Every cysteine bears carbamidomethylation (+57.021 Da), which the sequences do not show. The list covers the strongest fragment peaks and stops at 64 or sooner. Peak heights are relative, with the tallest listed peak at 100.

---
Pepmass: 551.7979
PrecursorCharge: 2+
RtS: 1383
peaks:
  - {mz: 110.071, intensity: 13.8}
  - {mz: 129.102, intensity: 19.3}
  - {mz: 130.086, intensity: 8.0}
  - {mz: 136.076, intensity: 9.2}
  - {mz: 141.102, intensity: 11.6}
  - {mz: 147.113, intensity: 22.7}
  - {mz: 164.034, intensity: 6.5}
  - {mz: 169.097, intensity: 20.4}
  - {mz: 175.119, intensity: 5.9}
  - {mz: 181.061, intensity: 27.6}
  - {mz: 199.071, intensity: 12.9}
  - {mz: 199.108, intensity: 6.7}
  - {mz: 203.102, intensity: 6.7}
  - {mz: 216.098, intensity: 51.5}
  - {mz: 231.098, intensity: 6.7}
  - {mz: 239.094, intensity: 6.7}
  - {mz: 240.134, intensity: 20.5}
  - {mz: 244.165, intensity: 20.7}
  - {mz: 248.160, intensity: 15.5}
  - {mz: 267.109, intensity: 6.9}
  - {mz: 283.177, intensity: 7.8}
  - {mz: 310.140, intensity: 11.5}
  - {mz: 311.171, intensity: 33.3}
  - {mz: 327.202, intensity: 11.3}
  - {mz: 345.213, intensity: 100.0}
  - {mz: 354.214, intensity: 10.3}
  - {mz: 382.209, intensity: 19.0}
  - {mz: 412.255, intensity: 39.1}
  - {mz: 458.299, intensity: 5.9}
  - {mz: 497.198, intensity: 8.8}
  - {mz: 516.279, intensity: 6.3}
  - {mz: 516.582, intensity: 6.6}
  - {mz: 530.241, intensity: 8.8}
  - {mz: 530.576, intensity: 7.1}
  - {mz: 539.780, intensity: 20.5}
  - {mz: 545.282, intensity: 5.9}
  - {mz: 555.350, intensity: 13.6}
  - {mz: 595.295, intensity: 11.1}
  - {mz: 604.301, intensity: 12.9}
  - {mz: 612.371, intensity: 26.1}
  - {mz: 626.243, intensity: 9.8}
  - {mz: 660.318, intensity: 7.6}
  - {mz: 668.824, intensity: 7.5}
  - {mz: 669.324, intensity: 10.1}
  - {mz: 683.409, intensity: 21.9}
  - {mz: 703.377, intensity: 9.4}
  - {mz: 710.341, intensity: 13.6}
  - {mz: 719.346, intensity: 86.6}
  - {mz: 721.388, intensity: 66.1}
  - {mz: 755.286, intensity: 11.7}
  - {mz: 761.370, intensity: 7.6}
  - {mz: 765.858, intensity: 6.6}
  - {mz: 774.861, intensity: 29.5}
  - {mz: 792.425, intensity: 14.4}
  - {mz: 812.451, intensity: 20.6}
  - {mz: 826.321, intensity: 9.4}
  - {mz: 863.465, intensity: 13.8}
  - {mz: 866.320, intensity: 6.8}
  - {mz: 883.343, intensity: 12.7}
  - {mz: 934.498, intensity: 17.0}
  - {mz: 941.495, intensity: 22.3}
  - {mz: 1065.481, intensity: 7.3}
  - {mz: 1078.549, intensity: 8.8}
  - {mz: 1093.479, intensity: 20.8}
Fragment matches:
y1-H2O	129.102
y1-NH3	130.086
a2	141.102
y1	147.113
b2	169.097
b3	240.134
y2	244.165
a4	283.177
int(PPD)	310.140
b4	311.171
a5	354.214
b5	382.209
y4	412.255
y11 2+	516.279
y7-H2O	703.377
y7	721.388
y8	792.425
y9	863.465
y10	934.498
Assignment: APAAAPPDPAPK
Confidence: near certain
Chemical formula: C50H79N13O15
Theoretical neutral mass: 1101.5819 Da
Intensity explained: 34%
Bonds covered: 8 of 11
Specificity: one end was not made by the enzyme
Residues whose order the peaks leave open: P6-D8, P9-A10

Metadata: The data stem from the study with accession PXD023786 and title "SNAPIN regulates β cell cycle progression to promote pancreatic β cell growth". The sample derives from Mus musculus. Sample conditions: strain: Min6; material: pancreatic beta cell line cells; treatment: anti-Flag pull-down; extract: Flag immunoprecipitation eluate. Proteins were digested with trypsin. The fragmentation method was HCD, and the measurements were made on Orbitrap Fusion Lumos.